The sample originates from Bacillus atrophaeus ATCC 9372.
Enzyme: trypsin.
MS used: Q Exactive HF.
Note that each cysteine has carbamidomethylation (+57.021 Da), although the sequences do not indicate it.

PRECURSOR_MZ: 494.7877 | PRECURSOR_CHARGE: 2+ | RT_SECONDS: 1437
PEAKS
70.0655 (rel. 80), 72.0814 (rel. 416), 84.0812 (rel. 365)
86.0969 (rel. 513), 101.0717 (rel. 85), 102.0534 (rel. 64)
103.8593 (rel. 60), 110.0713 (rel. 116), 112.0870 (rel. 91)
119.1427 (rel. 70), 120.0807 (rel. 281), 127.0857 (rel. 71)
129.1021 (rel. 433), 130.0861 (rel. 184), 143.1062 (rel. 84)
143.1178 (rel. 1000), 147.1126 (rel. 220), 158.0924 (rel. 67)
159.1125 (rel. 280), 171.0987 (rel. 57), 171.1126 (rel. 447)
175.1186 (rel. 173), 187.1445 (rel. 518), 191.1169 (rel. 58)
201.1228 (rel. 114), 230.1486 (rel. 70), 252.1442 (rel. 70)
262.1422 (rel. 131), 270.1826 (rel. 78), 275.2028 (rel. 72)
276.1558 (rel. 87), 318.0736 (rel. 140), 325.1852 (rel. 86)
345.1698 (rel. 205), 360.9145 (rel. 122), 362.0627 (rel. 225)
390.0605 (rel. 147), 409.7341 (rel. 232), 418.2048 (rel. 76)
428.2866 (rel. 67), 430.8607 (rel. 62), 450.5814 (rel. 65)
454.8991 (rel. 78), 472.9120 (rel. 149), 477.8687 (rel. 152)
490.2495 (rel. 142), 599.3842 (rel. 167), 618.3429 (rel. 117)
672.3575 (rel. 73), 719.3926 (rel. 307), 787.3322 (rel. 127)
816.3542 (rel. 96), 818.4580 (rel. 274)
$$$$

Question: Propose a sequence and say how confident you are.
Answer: GIVTKVEDK (confidence 99%)

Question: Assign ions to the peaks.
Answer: imm(V) at 72.08, imm(K-NH3) at 84.08, imm(L/I) at 86.10, imm(E) at 102.05, y1-H2O at 129.10, y1-NH3 at 130.09, a2 at 143.12, y1 at 147.11, b2 at 171.11, int(VT) at 201.12, int(TK) at 230.15, y2 at 262.14, b3 at 270.18, y7^2+ at 409.73, int(VTKV) at 428.29, y4 at 490.25, y5 at 618.34, y6 at 719.39, y7 at 818.46

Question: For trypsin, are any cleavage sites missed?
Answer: Cleavage did not occur after K5; the total is 1.

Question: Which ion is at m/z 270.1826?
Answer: Ion: b3. m/z: 270.1826. Corresponds to the first 3 residues (GIV), charge 1+.

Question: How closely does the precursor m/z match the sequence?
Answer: The error is +0.8 ppm relative to the theoretical m/z of 494.7873.